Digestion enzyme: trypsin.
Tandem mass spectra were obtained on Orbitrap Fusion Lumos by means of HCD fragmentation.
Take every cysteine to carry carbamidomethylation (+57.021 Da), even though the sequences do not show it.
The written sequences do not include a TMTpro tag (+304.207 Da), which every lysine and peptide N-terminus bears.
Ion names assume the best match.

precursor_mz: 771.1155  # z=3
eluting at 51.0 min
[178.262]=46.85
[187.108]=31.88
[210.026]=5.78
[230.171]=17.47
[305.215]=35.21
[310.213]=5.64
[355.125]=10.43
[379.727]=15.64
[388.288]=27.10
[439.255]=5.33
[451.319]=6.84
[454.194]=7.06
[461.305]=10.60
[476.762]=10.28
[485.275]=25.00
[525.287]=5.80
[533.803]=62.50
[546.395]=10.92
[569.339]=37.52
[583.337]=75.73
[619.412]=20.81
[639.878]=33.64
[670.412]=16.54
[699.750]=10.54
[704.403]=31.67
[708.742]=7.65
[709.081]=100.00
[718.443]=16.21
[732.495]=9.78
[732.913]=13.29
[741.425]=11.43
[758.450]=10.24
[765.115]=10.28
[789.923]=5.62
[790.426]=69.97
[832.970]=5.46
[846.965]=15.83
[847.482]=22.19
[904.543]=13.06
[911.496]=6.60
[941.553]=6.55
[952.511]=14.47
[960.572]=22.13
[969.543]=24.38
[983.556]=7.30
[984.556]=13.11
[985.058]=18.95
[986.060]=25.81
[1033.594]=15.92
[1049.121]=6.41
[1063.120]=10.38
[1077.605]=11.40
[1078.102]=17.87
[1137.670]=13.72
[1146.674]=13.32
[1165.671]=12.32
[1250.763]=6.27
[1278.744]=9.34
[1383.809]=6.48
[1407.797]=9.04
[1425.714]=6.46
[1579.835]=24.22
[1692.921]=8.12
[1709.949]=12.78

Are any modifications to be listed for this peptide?
No modification to report.

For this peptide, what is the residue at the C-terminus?
A, alanine.

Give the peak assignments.
187.11 is y2, 619.41 is y3, 310.21 is y3^2+, 732.50 is y4, 904.54 is y6, 1033.59 is y7, 1146.67 is y8, 758.45 is b4, 379.73 is b4^2+, 969.54 is b6, 485.28 is b6^2+, 533.80 is b7^2+, 1165.67 is b8, 583.34 is b8^2+, 1278.74 is b9, 639.88 is b9^2+, 1407.80 is b10, 704.40 is b10^2+, 732.91 is b11^2+, 1579.84 is b12, 790.43 is b12^2+, 1692.92 is b13, 846.97 is b13^2+, 1063.12 is b14^2+, 832.97 is y13-H2O^2+, 741.43 is b4-NH3, 952.51 is b6-NH3, 476.76 is b6-NH3^2+, 525.29 is b7-NH3^2+, 941.55 is a6, 1137.67 is a8, 1250.76 is a9, 765.12 is parent-H2O^3+, 439.26 is internal PVIE, 546.40 is internal LK, 718.44 is internal GDLK, 305.22 is tag ion

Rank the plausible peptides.
ARPEPNPVIEGDLKPA
Confidence: almost certain, 99%